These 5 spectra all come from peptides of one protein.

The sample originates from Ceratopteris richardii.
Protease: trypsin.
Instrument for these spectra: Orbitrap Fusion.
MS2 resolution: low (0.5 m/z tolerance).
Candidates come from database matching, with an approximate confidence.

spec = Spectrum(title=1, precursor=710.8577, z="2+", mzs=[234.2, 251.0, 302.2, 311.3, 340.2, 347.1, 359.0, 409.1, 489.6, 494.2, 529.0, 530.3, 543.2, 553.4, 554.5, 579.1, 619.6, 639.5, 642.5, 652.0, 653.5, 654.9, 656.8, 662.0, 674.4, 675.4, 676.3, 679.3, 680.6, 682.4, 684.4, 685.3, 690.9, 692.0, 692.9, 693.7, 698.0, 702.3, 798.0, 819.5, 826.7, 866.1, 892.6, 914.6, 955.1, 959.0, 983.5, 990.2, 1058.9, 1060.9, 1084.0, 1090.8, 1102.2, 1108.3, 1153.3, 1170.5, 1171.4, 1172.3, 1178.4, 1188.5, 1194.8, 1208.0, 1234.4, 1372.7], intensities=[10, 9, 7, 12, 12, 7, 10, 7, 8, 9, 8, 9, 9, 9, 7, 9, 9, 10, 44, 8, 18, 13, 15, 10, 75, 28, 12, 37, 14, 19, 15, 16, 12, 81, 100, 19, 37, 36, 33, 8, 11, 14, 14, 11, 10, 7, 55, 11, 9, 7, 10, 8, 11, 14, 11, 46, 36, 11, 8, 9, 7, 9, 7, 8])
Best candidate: HINETSSVDYKK (99%)
Fragment annotation:
553.4  y4
826.7  y7
529.0  y9²⁺
1170.5  y10
642.5  y11²⁺
251.0  b2
494.2  b4
682.4  b6
983.5  b9
347.1  b3-H2O
702.3  p-H2O²⁺
1171.4  y10 iso1

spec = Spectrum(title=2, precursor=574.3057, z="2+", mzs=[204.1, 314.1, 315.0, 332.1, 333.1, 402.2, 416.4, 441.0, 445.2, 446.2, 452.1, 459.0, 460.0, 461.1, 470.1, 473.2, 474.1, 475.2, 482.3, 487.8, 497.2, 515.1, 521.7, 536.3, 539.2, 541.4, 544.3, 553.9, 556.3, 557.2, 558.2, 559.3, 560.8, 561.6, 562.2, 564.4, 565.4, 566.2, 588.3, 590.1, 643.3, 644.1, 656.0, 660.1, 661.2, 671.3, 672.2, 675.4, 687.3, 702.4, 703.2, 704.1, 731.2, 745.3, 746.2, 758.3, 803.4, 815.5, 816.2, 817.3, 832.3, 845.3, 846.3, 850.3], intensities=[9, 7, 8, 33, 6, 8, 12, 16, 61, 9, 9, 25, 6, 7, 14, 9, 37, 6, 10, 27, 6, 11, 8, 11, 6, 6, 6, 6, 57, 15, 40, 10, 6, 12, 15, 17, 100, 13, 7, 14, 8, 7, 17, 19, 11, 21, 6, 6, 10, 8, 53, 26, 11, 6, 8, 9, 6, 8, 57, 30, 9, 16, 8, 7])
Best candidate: [+42.0106]-MESSILIQGK (99%)
Fragment annotation:
204.1  y2
332.1  y3
445.2  y4
558.2  y5
671.3  y6
758.3  y7
845.3  y8
487.8  y9²⁺
590.1  b5
703.2  b6
816.2  b7
314.1  y3-H2O
315.0  y3-NH3
459.0  b4-H2O
562.2  a5
565.4  p-H2O²⁺
446.2  y4 iso1
559.3  y5 iso1
672.2  y6 iso1
704.1  b6 iso1
817.3  b7 iso1
846.3  y8 iso1

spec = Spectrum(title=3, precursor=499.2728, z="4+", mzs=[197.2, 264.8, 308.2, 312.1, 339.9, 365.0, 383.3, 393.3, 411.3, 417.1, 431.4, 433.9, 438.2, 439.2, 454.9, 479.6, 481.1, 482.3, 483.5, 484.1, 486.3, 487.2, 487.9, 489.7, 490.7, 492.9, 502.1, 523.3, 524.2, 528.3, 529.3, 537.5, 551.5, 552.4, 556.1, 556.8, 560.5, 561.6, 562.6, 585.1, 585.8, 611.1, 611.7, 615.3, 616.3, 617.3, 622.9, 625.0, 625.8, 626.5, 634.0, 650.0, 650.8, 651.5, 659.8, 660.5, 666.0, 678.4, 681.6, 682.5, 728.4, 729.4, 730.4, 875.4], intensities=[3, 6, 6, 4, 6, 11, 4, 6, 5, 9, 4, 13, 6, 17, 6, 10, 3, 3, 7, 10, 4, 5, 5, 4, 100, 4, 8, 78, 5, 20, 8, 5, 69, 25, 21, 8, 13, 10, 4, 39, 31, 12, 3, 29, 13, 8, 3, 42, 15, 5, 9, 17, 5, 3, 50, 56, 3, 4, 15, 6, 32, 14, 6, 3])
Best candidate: QLSVMHPINVFLSPHFK (99%)
Fragment annotation:
431.4  y3
528.3  y4
615.3  y5
728.4  y6
365.0  y6²⁺
875.4  y7
487.9  y8²⁺
650.0  y11²⁺
433.9  y11³⁺
523.3  y13³⁺
556.1  y14³⁺
585.1  y15³⁺
560.5  b10²⁺
634.0  b11²⁺
312.1  b3-NH3
411.3  b4-NH3
678.4  b6-H2O
551.5  b10-H2O²⁺
625.0  b11-H2O²⁺
681.6  b12-H2O²⁺
479.6  y12³⁺ or y8-NH3²⁺
529.3  y4 iso1
616.3  y5 iso1
729.4  y6 iso1

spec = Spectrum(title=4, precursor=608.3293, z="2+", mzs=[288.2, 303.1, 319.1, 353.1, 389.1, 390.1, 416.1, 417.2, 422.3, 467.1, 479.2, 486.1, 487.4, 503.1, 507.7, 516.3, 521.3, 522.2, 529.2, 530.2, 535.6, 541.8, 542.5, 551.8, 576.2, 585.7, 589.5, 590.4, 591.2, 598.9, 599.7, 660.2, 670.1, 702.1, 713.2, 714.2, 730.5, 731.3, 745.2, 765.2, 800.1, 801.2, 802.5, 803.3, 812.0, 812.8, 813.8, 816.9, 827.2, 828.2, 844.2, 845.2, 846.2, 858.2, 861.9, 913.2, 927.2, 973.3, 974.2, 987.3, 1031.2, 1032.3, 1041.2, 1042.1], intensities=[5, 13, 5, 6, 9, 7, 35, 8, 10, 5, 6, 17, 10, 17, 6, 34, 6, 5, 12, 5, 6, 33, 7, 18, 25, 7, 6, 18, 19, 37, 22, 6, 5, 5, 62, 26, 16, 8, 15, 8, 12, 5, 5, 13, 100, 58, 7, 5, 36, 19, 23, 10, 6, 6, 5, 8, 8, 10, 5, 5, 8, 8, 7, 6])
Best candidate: LAGM[+15.9949]NPSIIQR (99%)
Fragment annotation:
303.1  y2
416.1  y3
529.2  y4
713.2  y6
827.2  y7
1031.2  y9
516.3  y9²⁺
551.8  y10²⁺
389.1  b4
503.1  b5
800.1  b8
913.2  b9
1041.2  b10
486.1  b5-NH3
670.1  b7-NH3
598.9  p-H2O²⁺
417.2  y3 iso1
530.2  y4 iso1
714.2  y6 iso1
801.2  b8 iso1
828.2  y7 iso1
1042.1  b10 iso1

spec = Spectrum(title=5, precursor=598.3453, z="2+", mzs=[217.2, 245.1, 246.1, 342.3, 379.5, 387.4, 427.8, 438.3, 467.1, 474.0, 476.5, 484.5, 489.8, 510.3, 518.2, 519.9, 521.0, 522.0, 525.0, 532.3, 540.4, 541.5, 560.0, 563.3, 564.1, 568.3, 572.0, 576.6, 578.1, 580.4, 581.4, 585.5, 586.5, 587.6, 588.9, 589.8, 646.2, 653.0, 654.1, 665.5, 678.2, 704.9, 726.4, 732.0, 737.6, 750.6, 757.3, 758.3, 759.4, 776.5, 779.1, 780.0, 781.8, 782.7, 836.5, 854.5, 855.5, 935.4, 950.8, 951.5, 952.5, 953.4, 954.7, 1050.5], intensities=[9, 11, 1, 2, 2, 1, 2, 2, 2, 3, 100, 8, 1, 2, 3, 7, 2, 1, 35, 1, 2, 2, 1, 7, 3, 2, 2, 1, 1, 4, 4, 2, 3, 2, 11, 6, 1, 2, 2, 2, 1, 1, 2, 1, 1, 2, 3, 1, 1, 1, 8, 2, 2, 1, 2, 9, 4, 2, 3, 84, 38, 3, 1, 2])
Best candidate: FPPPAVVQVNK (99%)
Fragment annotation:
757.3  y7
379.5  y7²⁺
854.5  y8
427.8  y8²⁺
951.5  y9
476.5  y9²⁺
525.0  y10²⁺
245.1  b2
935.4  b9
217.2  a2
581.4  a6
588.9  p-H2O²⁺
758.3  y7 iso1
855.5  y8 iso1
952.5  y9 iso1

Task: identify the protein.
Lipoxygenase (KP509_07G087700, A0A8T2UK21).

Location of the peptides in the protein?
MESSILIQGK (1-10), FPPPAVVQVNK (309-319), LAGMNPSIIQR (333-343), QLSVMHPINVFLSPHFK (502-518), HINETSSVDYKK (547-558).

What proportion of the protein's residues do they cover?
The protein has 822 residues and they cover 61 of them (7%).